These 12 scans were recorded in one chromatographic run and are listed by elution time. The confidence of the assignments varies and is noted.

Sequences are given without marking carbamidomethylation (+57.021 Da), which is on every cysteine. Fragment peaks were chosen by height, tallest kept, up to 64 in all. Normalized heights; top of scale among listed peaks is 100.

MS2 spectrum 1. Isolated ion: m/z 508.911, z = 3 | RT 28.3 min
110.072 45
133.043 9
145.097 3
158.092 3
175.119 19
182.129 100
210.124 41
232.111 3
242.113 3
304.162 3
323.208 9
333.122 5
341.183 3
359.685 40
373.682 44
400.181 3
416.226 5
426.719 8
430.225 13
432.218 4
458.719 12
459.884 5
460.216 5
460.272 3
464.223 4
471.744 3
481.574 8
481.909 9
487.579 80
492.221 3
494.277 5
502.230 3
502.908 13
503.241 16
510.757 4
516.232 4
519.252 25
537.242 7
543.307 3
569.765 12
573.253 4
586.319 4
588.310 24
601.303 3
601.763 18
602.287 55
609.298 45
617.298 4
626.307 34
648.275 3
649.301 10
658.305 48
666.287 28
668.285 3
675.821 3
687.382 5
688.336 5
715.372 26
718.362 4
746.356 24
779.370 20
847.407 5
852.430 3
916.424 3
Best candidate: no reliable match

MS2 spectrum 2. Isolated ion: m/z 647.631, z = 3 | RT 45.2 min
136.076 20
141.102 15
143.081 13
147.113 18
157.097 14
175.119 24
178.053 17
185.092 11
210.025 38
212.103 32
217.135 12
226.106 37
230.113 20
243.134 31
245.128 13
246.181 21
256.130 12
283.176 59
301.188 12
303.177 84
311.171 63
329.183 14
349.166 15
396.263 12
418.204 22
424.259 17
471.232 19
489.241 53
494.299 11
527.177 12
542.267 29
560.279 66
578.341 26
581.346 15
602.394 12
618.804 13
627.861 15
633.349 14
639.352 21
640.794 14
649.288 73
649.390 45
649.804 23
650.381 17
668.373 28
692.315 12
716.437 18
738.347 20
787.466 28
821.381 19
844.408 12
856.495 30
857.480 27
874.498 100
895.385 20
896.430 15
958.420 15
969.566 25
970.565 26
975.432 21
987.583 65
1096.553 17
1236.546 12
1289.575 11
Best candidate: FPYTTQT[-18.0106]QGNNFAADQR
Assignment confidence: 0.25
Competing matches: FPYTT[-18.0106]QTQGNNFAADQR (0.05); FPYT[-18.0106]TQTQGNNFAADQR (0.05)
Interpreted peaks (first sequence):
- 136.076: immonium Y
- 175.119: y1
- 217.135: a2
- 245.128: b2
- 303.177: y2
- 418.204: y3
- 471.232: y4-H2O
- 489.241: y4
- 542.267: y5-H2O
- 560.279: y5
- 738.347: b6
- 821.381: b7
- 975.432: y9-NH3

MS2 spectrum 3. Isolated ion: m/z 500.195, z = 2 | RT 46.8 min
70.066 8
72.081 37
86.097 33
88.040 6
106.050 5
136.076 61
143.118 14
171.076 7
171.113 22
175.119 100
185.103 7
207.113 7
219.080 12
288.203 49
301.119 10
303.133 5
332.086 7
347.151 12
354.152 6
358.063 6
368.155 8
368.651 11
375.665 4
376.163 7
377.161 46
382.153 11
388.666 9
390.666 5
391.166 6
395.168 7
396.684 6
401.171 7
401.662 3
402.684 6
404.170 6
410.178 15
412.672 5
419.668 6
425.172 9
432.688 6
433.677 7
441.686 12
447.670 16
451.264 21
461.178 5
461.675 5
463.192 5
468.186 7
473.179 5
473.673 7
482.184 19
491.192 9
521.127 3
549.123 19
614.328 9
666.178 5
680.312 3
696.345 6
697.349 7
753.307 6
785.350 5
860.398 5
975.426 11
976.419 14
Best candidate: DMDYYLR with an aluminium ion in place of three protons (+23.958 Da); the site is not settled
Assignment confidence: 0.90
Interpreted peaks:
- 86.097: immonium L/I
- 88.040: a1
- 136.076: immonium Y
- 175.119: y1
- 219.080: a2
- 288.203: y2
- 358.063: a3
- 368.155: y5-H2O 2+
- 368.651: y5-NH3 2+
- 377.161: y5 2+
- 433.677: y6-H2O 2+
- 451.264: y3
- 491.192: p-H2O 2+
- 521.127: a4
- 549.123: b4
- 614.328: y4
- 753.307: y5

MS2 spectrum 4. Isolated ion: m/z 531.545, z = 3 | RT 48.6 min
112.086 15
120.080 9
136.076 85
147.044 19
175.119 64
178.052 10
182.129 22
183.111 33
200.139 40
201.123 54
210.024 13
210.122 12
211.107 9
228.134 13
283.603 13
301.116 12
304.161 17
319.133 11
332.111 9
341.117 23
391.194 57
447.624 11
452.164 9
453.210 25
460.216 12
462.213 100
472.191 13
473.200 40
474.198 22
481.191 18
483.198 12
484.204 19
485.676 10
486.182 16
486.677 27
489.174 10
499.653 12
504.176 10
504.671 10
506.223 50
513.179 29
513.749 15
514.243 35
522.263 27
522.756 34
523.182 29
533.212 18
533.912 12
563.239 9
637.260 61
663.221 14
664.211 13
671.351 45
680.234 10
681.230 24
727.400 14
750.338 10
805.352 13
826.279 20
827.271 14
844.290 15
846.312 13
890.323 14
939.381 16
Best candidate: QVLGNDYIMDSER with an iron(III) ion in place of three protons (+52.911 Da) (unlocalised)
Assignment confidence: 0.90
Interpreted peaks:
- 112.086: immonium R-NH3
- 136.076: immonium Y
- 175.119: y1
- 200.139: a2
- 210.122: b2-H2O
- 211.107: b2-NH3
- 228.134: b2
- 304.161: y2
- 319.133: y5 2+
- 391.194: y3
- 506.223: y4
- 637.260: y5
- 750.338: y6

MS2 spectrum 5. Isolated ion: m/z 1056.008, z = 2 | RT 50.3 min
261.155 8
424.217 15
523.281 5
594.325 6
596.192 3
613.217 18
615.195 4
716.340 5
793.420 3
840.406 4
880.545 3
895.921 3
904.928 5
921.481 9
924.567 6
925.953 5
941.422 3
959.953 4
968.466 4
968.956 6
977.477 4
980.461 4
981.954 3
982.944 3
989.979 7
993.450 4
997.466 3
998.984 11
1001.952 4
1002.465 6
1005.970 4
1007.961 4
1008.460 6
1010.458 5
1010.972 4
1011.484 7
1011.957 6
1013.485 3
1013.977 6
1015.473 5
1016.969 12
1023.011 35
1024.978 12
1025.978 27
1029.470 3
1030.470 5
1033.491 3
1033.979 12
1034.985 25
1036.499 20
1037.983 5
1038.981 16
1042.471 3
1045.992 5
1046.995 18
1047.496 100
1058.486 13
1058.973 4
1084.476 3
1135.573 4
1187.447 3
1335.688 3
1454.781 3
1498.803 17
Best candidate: LGGTIVNIRPYQADSNEQN with a sodium ion in place of a proton (+21.982 Da); the site is not settled
Assignment confidence: 0.35
Interpreted peaks:
- 596.192: y5-NH3
- 613.217: y5
- 793.420: b15 2+
- 924.567: b9
- 925.953: b17 2+
- 989.979: b18 2+
- 1046.995: p-H2O 2+
- 1047.496: p-NH3 2+
- 1187.447: y10
- 1498.803: b14

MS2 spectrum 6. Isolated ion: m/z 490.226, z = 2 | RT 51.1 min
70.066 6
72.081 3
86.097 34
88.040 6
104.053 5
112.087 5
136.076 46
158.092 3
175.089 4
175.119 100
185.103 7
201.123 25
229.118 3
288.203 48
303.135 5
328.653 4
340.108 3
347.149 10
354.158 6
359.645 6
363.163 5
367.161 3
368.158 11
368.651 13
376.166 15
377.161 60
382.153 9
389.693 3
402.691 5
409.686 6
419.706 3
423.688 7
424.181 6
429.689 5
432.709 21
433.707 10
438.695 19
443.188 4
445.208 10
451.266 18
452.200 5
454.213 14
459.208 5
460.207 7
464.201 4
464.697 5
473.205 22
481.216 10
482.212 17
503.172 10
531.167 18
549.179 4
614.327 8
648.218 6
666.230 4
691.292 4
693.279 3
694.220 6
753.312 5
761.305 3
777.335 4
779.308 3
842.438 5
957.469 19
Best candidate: DLDYYLR and a sodium ion in place of a proton (+21.982 Da), position not fixed by the fragments
Assignment confidence: 0.90
Interpreted peaks:
- 86.097: immonium L/I
- 88.040: a1
- 112.087: immonium R-NH3
- 136.076: immonium Y
- 158.092: y1-NH3
- 175.119: y1
- 201.123: a2
- 229.118: b2
- 288.203: y2
- 367.161: y5-H2O 2+
- 432.709: y6 2+
- 451.266: y3
- 481.216: p-H2O 2+
- 614.327: y4

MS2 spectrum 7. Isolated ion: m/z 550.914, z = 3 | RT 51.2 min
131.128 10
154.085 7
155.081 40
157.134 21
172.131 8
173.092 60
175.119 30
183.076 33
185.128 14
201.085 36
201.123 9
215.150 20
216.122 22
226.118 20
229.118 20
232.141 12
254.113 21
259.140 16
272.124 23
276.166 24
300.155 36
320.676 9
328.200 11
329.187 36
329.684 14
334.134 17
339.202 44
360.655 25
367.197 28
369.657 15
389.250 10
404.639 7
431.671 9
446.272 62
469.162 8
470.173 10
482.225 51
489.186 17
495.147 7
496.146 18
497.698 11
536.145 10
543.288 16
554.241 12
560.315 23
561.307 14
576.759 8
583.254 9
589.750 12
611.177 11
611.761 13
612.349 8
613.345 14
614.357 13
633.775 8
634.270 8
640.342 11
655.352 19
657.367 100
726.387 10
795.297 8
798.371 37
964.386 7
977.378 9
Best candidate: EAALDIVNDPNGITR with an iron(III) ion in place of three protons (+52.911 Da); the site is not settled
Assignment confidence: 0.90
Interpreted peaks:
- 157.134: internal AL-CO
- 173.092: a2
- 175.119: y1
- 183.076: b2-H2O
- 185.128: internal AL
- 201.085: b2
- 201.123: internal LD-CO
- 229.118: internal LD
- 254.113: b3-H2O
- 259.140: y2-NH3
- 272.124: b3
- 276.166: y2
- 300.155: internal ALD
- 320.676: y6-NH3 2+
- 329.187: y6 2+
- 367.197: b4-H2O
- 389.250: y3
- 404.639: y7-NH3 2+
- 446.272: y4
- 470.173: y8 2+
- 482.225: b5-H2O
- 543.288: y5-NH3
- 560.315: y5
- 640.342: y6-NH3
- 657.367: y6

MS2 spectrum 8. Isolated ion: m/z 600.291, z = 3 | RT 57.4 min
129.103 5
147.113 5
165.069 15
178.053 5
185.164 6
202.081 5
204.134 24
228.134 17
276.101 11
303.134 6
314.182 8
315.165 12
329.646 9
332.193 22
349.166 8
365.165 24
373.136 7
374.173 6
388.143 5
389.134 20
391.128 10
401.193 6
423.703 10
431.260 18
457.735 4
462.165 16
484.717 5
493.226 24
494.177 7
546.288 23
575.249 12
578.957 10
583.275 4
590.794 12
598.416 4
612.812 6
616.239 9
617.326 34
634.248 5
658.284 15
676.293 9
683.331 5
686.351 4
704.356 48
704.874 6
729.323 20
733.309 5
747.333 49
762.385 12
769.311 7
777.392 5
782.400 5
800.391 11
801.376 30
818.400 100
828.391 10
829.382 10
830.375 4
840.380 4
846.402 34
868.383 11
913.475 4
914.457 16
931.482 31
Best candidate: no reliable match

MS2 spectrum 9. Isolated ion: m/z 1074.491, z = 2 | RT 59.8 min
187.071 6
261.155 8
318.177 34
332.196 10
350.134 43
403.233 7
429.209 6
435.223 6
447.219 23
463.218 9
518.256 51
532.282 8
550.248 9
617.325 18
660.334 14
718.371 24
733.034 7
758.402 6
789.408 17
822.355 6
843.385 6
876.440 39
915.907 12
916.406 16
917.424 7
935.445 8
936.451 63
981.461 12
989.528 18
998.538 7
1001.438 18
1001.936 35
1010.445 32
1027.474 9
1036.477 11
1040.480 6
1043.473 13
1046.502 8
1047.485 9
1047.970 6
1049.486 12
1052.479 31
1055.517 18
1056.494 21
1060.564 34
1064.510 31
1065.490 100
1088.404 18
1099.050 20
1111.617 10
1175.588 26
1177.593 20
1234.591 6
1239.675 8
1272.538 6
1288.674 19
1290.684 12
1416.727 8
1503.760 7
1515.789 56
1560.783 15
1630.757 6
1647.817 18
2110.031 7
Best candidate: no reliable match

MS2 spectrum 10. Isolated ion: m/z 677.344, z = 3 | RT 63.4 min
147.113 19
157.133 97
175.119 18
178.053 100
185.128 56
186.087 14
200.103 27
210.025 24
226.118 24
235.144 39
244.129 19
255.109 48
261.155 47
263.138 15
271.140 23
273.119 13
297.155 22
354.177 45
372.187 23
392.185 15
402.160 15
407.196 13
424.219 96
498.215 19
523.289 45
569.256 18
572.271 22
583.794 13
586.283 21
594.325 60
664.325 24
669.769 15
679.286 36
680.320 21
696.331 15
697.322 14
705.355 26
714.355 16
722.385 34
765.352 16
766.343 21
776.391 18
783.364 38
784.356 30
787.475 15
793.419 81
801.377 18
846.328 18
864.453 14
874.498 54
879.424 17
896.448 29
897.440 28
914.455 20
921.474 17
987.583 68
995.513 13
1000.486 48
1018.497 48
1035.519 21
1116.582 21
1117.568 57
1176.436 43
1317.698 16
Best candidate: no confident match

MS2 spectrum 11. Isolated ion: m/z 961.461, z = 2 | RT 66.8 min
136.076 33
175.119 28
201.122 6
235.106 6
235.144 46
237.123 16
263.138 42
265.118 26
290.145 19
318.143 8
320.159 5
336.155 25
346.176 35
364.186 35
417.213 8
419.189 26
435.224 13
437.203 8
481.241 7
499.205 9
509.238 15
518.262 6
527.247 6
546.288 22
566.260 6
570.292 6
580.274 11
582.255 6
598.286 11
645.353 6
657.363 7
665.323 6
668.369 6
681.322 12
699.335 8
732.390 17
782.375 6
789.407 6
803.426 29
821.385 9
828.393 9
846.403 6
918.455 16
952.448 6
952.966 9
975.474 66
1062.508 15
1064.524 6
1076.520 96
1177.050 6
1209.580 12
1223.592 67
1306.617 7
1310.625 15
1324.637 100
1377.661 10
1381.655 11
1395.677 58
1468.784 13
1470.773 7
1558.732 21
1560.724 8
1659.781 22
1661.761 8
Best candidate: YVTYATFTGDASVLE[+14.0157]DR
Assignment confidence: 0.55
Interpreted peaks:
- 136.076: immonium Y
- 175.119: y1
- 201.122: internal VT
- 235.106: internal YA
- 235.144: a2
- 237.123: internal TY-CO
- 263.138: b2
- 265.118: internal TY
- 290.145: y2
- 318.143: internal TYA-H2O
- 320.159: internal ATF
- 336.155: internal TYA
- 346.176: b3-H2O
- 364.186: b3
- 435.224: internal VTYA
- 437.203: internal TYAT
- 509.238: b4-H2O
- 527.247: b4
- 546.288: y4
- 570.292: a5
- 580.274: b5-H2O
- 598.286: b5
- 645.353: y5
- 681.322: b6-H2O
- 699.335: b6
- 732.390: y6
- 803.426: y7
- 821.385: y15-H2O 2+
- 828.393: b7-H2O
- 846.403: b7
- 918.455: y8
- 952.448: p-H2O 2+
- 975.474: y9
- 1076.520: y10
- 1223.592: y11
- 1306.617: y12-H2O
- 1324.637: y12
- 1377.661: y13-H2O
- 1395.677: y13
- 1558.732: y14
- 1659.781: y15

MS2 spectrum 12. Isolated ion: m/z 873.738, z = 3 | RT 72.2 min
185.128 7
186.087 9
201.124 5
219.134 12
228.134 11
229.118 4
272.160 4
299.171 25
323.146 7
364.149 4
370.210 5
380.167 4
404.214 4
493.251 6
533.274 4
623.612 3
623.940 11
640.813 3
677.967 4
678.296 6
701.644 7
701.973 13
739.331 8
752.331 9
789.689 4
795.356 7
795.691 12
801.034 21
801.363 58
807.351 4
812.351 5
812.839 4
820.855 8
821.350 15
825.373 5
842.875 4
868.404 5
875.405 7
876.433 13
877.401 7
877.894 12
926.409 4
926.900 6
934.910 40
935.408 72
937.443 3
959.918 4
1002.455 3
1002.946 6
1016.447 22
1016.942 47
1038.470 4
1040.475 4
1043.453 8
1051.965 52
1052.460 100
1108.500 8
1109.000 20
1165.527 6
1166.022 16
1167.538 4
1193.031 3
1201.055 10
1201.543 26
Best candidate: ANHGLSGDARD[-18.0106]EANSYLDYAINALS
Assignment confidence: 0.50
Competing matches: ANHGLSGDARDEANS[-18.0106]YLDYAINALS (0.20); ANHGLSGDARDE[-18.0106]ANSYLDYAINALS (0.10)
Interpreted peaks (first sequence):
- 186.087: b2
- 201.124: y2-H2O
- 219.134: y2
- 272.160: y3-H2O
- 299.171: internal AIN
- 323.146: b3
- 370.210: internal AINA
- 380.167: b4
- 404.214: y4
- 493.251: b5
- 739.331: b15 2+
- 752.331: b8
- 812.351: b16-NH3 2+
- 820.855: b16 2+
- 821.350: b16 2+ 13C
- 877.401: b17 2+
- 926.409: b18-NH3 2+
- 934.910: b18 2+
- 935.408: b18 2+ 13C
- 1016.447: b19 2+
- 1016.942: b19 2+ 13C
- 1043.453: b20-NH3 2+
- 1051.965: b20 2+
- 1052.460: b20 2+ 13C
- 1108.500: b21 2+
- 1109.000: b21 2+ 13C
- 1165.527: b22 2+
- 1166.022: b22 2+ 13C
- 1201.055: b23 2+

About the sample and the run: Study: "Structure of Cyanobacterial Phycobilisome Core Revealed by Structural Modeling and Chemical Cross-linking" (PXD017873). The sample was prepared from Synechocystis sp. PCC 6803 substr. GT-S. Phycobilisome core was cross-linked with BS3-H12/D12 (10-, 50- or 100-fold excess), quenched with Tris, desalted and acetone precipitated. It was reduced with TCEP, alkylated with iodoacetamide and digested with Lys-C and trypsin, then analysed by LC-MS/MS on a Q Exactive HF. Proteins were cut into peptides with trypsin. Spectra were acquired on Q Exactive HF.